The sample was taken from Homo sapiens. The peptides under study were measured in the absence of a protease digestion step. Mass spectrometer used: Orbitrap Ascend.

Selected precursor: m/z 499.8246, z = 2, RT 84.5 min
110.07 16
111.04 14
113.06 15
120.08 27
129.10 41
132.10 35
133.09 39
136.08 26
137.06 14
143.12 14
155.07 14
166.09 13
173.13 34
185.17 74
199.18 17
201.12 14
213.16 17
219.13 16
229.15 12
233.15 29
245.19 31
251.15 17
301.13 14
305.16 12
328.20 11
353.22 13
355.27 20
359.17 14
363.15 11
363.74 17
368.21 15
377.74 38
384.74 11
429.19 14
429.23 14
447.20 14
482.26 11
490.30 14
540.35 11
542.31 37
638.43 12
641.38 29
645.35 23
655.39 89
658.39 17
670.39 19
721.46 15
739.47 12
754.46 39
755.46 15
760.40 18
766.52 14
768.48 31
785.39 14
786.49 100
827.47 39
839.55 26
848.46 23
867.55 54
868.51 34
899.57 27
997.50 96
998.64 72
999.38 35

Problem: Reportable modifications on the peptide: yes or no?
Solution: No, there is none to report.

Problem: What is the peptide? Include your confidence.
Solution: VLKYHLLL, high, 99%

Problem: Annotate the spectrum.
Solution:
* 110.07 = immonium H
* 132.10 = y1
* 136.08 = immonium Y
* 185.17 = a2
* 213.16 = b2
* 245.19 = y2
* 377.74 = b6^2
* 429.23 = int(KYH)
* 542.31 = int(LKYH)
* 641.38 = b5
* 658.39 = y5
* 754.46 = b6
* 786.49 = y6
* 839.55 = a7
* 867.55 = b7
* 899.57 = y7
* 998.64 = prec

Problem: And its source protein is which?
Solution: Guanine nucleotide exchange factor VAV2 (VAV2, P52735), residues 336 to 343 (shared; other genes: 2).

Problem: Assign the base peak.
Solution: The identity of the m/z 786.49 peak is y6: the last 6 residues (KYHLLL), charge 1+.

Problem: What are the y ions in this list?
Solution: y1, y2, y5, y6 and y7.